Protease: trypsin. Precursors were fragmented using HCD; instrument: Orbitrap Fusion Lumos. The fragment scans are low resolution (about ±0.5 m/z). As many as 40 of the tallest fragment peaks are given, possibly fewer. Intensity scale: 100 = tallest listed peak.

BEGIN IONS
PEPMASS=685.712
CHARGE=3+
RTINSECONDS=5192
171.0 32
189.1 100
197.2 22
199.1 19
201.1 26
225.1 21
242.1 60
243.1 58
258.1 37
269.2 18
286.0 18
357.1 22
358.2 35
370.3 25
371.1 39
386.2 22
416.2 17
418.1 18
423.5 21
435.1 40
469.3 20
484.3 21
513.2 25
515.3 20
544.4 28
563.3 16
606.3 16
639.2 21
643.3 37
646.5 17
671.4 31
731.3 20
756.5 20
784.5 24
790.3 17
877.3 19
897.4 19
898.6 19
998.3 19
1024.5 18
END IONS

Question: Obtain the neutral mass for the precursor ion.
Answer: 2054.114 Da, the result of (m/z minus 1.00728) times 3.

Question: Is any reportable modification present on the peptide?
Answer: No, none.

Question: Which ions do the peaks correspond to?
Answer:
189.1  y2 +GI
544.4  y5 +LEL
242.1  b2 +IQ
370.3  b3 +K
671.4  b6 +ETA
784.5  b7 +L
513.2  b9++ +LQ
877.3  b15++
898.6  y16-H2O++
225.1  b2-NH3
756.5  b13++ or a7

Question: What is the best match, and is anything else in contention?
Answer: {"IQKETALLQELEDLELGI": 0.99}